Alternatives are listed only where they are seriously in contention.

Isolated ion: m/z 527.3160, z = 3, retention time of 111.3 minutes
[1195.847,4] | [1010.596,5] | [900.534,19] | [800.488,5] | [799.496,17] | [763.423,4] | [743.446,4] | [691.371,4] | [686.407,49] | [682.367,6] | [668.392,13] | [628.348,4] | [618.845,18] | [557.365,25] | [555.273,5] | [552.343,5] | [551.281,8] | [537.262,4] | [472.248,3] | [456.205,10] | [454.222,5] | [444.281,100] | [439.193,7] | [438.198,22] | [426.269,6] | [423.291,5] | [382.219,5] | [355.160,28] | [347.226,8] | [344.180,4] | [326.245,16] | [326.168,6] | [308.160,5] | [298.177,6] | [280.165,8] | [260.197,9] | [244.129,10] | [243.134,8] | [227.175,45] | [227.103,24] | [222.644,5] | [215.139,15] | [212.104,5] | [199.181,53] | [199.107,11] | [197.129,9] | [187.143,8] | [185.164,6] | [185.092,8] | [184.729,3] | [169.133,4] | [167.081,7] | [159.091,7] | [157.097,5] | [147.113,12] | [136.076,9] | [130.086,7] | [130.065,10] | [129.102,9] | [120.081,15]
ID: IIVPEQTIEIPSIK (0.99)
Modifications: none | Calculated mass: 1578.9233 Da | Precursor error: +1.8 ppm | Share of listed intensity explained: 80% | Cleavages seen: 12 of 13 | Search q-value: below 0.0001 | Taxon: Homo sapiens | Observed mass: 1578.926 Da | Cleavage: one end was not made by the enzyme | Residues whose order the peaks leave open: none
Assigned peaks: 444.28 [y4+] | 199.18 [a2+] | 686.41 [y6+] | 227.18 [b2+] | 355.16 [PEQ internal] | 557.37 [y5+] | 227.10 [PE internal] | 900.53 [y8+] | 618.85 [y11-H2O++] | 799.50 [y7+] | 326.25 [b3+] | 215.14 [TI internal] | 668.39 [y6-H2O+] | 147.11 [y1+] | 199.11 [PE-CO internal] | 456.21 [PEQT internal] | 197.13 [VP internal] | 129.10 [y1-H2O+] | 260.20 [y2+] | 185.09 [PS internal] | 347.23 [y3+] | 243.13 [IE internal] | 187.14 [TI-CO internal] | 280.17 [IPS-H2O internal] | 130.09 [y1-NH3+] | 167.08 [PS-H2O internal] | 298.18 [IPS internal] | 426.27 [y4-H2O+] | 326.17 [VPE internal] | 308.16 [VPE-H2O internal] | 552.34 [b5+] | 423.29 [b4+] | 157.10 [PS-CO internal] | 222.64 [y4++] | 1010.60 [y9-H2O+] | 763.42 [b7-H2O+] | 169.13 [VP-CO internal] | 344.18 [TIE internal]

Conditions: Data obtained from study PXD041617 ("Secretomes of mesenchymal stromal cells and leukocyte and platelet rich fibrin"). Biological source: Homo sapiens. Sample details: material: L-PRF conditioned medium; extract: conditioned medium, 3 kDa ultrafiltration. The protease here was trypsin. MS instrument: LTQ Orbitrap Elite | fragmentation: HCD.